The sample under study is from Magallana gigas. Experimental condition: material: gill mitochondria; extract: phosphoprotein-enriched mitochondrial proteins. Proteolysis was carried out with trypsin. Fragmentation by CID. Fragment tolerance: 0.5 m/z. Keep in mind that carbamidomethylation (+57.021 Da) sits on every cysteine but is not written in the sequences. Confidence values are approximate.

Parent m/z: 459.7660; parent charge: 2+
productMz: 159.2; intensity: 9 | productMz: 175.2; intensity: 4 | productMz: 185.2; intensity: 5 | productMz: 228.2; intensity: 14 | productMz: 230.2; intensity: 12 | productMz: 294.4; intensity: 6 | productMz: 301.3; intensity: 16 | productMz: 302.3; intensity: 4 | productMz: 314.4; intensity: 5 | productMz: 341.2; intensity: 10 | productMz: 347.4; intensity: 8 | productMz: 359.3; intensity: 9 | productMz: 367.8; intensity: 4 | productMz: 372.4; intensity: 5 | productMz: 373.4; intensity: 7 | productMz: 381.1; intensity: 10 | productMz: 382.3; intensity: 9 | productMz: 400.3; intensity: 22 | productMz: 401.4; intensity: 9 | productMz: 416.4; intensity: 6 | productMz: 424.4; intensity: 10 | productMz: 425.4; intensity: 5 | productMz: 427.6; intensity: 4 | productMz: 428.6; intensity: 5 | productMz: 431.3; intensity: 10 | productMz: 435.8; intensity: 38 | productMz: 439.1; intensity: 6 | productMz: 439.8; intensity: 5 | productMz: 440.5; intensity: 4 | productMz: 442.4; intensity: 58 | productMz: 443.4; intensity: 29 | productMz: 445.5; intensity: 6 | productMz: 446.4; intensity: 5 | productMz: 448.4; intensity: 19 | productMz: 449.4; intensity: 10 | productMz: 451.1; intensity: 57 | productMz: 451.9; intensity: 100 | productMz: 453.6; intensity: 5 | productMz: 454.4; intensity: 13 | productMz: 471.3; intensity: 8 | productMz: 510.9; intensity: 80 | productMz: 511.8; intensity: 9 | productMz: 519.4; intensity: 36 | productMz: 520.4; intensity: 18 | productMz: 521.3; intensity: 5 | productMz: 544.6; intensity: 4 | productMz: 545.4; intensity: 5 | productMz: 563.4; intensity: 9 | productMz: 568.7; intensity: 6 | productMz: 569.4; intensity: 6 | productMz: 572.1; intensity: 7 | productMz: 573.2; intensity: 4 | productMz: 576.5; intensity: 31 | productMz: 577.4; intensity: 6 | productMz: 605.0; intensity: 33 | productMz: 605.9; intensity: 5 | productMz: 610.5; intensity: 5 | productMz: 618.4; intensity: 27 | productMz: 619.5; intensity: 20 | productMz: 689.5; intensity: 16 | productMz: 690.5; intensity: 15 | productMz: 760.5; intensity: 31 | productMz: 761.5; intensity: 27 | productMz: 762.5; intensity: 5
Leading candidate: SAAAVATSLK
How sure: 99%
Modifications: none | Precursor error: -0.8 ppm | Backbone bonds with an ion: 7 of 9 | Observed mass: 917.517 Da | Order not shown by the fragments: S8-K10
Interpreted peaks:
159.2 → b2
230.2 → b3
301.3 → b4
347.4 → y3
381.1 → y8++
400.3 → b5
416.4 → y9++
431.3 → y4-NH3
448.4 → y4
451.1 → parent-H2O++
471.3 → b6
519.4 → y5
618.4 → y6
689.5 → y7
760.5 → y8